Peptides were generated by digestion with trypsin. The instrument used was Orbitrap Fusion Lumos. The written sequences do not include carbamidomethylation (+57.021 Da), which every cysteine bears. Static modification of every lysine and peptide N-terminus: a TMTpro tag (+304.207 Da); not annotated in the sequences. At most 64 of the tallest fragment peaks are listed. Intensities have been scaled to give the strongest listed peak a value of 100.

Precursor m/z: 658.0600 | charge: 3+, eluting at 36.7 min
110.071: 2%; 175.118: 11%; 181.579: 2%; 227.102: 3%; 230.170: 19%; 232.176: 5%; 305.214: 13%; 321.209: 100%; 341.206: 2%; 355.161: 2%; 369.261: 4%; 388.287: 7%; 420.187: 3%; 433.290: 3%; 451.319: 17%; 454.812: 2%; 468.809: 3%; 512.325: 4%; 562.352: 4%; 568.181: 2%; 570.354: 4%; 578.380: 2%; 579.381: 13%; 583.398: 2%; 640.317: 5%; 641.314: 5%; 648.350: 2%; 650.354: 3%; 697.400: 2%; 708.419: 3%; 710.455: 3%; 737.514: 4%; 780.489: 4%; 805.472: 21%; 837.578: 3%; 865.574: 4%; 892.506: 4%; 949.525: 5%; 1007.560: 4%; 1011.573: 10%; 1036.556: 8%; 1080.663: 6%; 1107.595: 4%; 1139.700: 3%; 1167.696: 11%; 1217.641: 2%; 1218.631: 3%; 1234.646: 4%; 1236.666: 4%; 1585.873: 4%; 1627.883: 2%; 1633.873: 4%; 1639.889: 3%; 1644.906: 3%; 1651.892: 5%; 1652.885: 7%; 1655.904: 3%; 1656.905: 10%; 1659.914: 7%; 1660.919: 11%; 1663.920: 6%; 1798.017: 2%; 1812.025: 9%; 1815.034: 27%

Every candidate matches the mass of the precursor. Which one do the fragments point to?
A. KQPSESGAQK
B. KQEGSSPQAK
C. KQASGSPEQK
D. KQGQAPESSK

C (KQASGSPEQK).

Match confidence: confident
Ion assignments: y1 = 451.319, y2 = 579.381, y3 = 708.419, y4 = 805.472, y5 = 892.506, y6 = 949.525, y7 = 1036.556, y8 = 1107.595, b1 = 737.514, b1 2+ = 369.261, b2 = 865.574, b2 2+ = 433.290, b3 2+ = 468.809, b4 2+ = 512.325, b5 = 1080.663, b6 = 1167.696, b8 2+ = 697.400, y2-NH3 = 562.352, y9-H2O = 1217.641, y9-NH3 = 1218.631, a2 = 837.578, a6 = 1139.700, int(PEQ) = 355.161, cleaved tag = 305.214